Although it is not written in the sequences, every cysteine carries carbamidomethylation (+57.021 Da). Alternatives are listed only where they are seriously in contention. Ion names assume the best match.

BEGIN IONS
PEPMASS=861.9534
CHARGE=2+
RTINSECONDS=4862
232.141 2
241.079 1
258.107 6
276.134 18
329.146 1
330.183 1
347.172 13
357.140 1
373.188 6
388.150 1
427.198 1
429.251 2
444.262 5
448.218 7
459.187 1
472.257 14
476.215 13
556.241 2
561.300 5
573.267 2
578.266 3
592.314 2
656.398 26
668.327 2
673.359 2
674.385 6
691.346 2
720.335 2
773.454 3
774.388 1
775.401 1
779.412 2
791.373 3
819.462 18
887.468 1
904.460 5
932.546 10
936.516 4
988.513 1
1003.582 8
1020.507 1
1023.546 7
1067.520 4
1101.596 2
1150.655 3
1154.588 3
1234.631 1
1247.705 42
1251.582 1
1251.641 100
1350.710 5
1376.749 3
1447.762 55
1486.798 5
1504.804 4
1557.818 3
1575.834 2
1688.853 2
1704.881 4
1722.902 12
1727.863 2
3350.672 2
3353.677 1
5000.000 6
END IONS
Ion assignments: [(329.146, "int. AQE"), (347.172, "b(3)+"), (429.251, "int. PFAL"), (448.218, "a(4)+"), (459.187, "b(4)-NH3+"), (476.215, "b(4)+"), (556.241, "b(5)-NH3+"), (573.267, "b(5)+"), (592.314, "int. PFALY"), (656.398, "y(6)+"), (720.335, "b(6)+"), (791.373, "b(7)+"), (819.462, "y(7)+"), (904.460, "b(8)+"), (932.546, "y(8)+"), (1003.582, "y(9)+"), (1067.520, "b(9)+"), (1150.655, "y(10)+"), (1247.705, "y(11)+"), (1376.749, "y(12)+"), (1486.798, "y(13)-H2O+"), (1504.804, "y(13)+"), (1575.834, "y(14)+"), (1722.902, "precursor+")]
Best candidate: FAQEPFALYPGEILK
Chance of being right: 0.90
Mods: none | Calculated mass: 1721.9029 Da | Mass error: -6.2 ppm | Matched intensity: 40% | Bond coverage: 9 of 14 | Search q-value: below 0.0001 | Protein: Major vault protein (QVE165_LOCUS32862, A0A815FT13) | Measured neutral mass: 1721.892 Da

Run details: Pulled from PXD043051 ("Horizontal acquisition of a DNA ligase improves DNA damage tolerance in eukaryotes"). The material is from Adineta vaga. The sample: material: whole animal soluble protein extract. Proteins were digested with trypsin. These spectra were measured on timsTOF Pro.